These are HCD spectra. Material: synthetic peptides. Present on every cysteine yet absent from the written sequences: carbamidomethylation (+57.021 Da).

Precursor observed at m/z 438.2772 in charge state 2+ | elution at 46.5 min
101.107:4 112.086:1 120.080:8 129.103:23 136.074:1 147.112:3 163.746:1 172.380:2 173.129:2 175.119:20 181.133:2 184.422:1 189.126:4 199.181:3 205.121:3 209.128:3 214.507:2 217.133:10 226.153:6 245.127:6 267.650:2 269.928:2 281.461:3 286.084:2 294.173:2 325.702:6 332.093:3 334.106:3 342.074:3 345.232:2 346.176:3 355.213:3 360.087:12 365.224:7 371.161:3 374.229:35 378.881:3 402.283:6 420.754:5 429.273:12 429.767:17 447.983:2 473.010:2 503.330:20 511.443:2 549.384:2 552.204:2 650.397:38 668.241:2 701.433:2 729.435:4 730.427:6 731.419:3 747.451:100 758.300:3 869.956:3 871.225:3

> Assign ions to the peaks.
175.119 is y1 +R, 402.283 is y3 +VK, 503.330 is y4 +T, 650.397 is y5 +F, 325.702 is y5 2+, 747.451 is y6 +P, 374.229 is y6 2+, 226.153 is b2 +KP, 701.433 is b6, 729.435 is y6-H2O, 730.427 is y6-NH3, 365.224 is y6-H2O 2+, 209.128 is b2-NH3, 355.213 is b3-H2O, 101.107 is a1, 429.273 is precursor-H2O 2+, 429.767 is precursor-NH3 2+, 217.133 is PF-CO internal, 245.127 is PF internal, 346.176 is PFT internal, 112.086 is immonium R-NH3, 120.080 is immonium F

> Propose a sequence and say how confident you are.
KPFTVKR
Probability: 99%

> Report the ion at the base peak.
The peak at m/z 747.451 is y6: the last 6 residues (PFTVKR), charge 1+.

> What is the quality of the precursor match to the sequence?
From the calculated m/z, 438.2767, an error of +1.1 ppm follows.

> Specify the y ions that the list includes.
y1, y3, y4, y5 and y6.